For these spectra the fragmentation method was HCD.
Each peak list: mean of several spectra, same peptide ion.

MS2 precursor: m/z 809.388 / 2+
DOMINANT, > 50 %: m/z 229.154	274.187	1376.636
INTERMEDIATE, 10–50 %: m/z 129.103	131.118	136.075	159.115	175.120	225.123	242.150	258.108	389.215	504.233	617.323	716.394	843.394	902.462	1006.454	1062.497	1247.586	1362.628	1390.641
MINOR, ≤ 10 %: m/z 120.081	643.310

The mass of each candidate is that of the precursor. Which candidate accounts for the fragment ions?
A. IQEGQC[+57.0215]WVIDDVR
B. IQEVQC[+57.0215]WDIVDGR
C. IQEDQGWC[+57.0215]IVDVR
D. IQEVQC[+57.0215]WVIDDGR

IQEGQC[+57.0215]WVIDDVR, labeled A. In terms of matched b and y ions, the counts are 11 for A, 4 for B, 6 for C and 4 for D.

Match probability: 99%
Ion assignments: 175.120 y1, 274.187 y2, 389.215 y3, 504.233 y4, 617.323 y5, 716.394 y6, 902.462 y7, 1062.497 y8, 1247.586 y10, 1376.636 y11, 242.150 b2, 225.123 b2-NH3, 258.108 int(QE)